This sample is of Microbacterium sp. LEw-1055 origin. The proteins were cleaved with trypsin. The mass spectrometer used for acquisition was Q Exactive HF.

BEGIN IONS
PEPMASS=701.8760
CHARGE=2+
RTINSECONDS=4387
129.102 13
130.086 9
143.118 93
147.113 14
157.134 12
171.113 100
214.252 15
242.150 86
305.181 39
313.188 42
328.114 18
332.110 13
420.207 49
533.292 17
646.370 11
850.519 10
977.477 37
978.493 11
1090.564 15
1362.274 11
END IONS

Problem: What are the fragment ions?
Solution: 147.113: y(1), 305.181: y(3), 420.207: y(4), 533.292: y(5), 646.370: y(6), 977.477: y(9), 1090.564: y(10), 171.113: b(2), 242.150: b(3), 313.188: b(4), 129.102: y(1)-H2O, 130.086: y(1)-NH3, 143.118: a(2), 332.110: internal SDE

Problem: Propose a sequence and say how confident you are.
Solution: AVAAISDELLN(deam)SAK
How sure: 99%

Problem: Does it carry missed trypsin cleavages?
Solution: No, none.

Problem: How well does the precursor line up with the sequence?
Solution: Theory gives m/z 701.8748; the error is then +1.7 ppm.